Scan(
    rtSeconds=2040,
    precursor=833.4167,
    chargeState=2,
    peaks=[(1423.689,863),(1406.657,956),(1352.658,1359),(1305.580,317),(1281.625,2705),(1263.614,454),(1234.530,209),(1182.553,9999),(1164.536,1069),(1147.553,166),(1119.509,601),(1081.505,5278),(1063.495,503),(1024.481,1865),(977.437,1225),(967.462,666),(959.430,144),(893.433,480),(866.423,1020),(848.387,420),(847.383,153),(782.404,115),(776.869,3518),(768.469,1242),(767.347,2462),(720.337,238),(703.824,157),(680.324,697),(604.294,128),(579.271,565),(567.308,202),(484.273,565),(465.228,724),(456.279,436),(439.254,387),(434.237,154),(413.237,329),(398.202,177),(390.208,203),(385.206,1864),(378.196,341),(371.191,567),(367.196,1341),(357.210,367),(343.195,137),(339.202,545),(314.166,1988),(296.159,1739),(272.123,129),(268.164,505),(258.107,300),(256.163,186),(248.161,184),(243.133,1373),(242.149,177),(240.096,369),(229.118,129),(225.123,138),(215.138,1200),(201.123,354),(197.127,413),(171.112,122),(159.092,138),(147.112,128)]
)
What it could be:
1. ELAAVTGGTVSTNSGSSK (confident, 99%)
Modifications: none; Calculated monoisotopic mass: 1664.8217 Da; Error: -1.7 ppm; Explained intensity: 76%; Precursor neutral mass: 1664.819 Da
Peak assignments: 1182.553 (y13), 1081.505 (y12), 1281.625 (y14), 767.347 (y8), 314.166 (b3), 1024.481 (y11), 385.206 (b4), 296.159 (b3-H2O), 243.133 (b2), 1352.658 (y15), 367.196 (b4-H2O), 215.138 (a2), 1164.536 (y13-H2O), 866.423 (y9), 1406.657 (y16-NH3), 1423.689 (y16), 465.228 (y5), 680.324 (y7), 967.462 (y10), 484.273 (b5), 579.271 (y6), 1063.495 (y12-H2O), 1263.614 (y14-H2O), 456.279 (a5), 357.210 (a4), 201.123 (internal VT), 378.196 (y4), 567.308 (b6-H2O), 256.163 (internal LAA), 242.149 (internal AAV), 225.123 (b2-H2O), 343.195 (internal AAVT), 147.112 (y1), 171.112 (internal AV), 782.404 (b9-H2O)

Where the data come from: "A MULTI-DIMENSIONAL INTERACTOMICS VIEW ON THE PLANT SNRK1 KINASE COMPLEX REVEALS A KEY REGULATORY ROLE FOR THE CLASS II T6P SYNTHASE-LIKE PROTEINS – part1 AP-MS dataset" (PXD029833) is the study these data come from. Sampled organism(s): Arabidopsis thaliana. Digestion of the proteins employed trypsin.